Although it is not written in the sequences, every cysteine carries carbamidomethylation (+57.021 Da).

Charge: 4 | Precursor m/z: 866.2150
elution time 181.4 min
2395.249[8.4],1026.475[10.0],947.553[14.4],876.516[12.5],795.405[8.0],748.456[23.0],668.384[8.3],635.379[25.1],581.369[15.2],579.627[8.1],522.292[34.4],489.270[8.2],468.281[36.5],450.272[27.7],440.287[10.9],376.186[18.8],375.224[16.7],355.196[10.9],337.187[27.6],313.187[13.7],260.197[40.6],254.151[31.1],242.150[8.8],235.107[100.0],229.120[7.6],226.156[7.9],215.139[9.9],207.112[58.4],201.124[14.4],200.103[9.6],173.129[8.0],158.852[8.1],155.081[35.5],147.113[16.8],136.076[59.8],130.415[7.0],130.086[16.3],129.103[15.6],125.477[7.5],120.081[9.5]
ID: YAVPGVTLISPPPHHDIYSIEDLAQLIFDLK
Confidence: 90%
Modifications: none; Chemical formula: C163H249N37O46; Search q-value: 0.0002; From protein: Glutamate synthase [NADPH] large chain (gltB, B4EXM7); Protein's organism: Proteus mirabilis; Precursor neutral mass: 3460.831 Da; Residues whose order the peaks leave open: Y1-A2, V3-L23
Peak annotations:
b2: 235.107
Imm-Y: 136.076
a2: 207.112
y2: 260.197
PGVTL internal: 468.281
PG internal: 155.081
y4: 522.292
VPG internal: 254.151
y5: 635.379
y6: 748.456
IFD internal: 376.186
y1: 147.113
y3: 375.224
y1-NH3: 130.086
y1-H2O: 129.103
PGVTLI internal: 581.369
y8: 947.553
VT internal: 201.124
LAQ internal: 313.187
y7: 876.516
PGVT internal: 355.196
TL internal: 215.139
AQ internal: 200.103
Imm-F: 120.081
QL internal: 242.150
LIFD internal: 489.270
VT-CO internal: 173.129
DI internal: 229.120

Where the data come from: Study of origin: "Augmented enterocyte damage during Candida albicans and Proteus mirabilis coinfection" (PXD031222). Organisms in this study: Candida albicans and Proteus mirabilis HI4320. Enzyme: trypsin. Recorded on Q Exactive HF.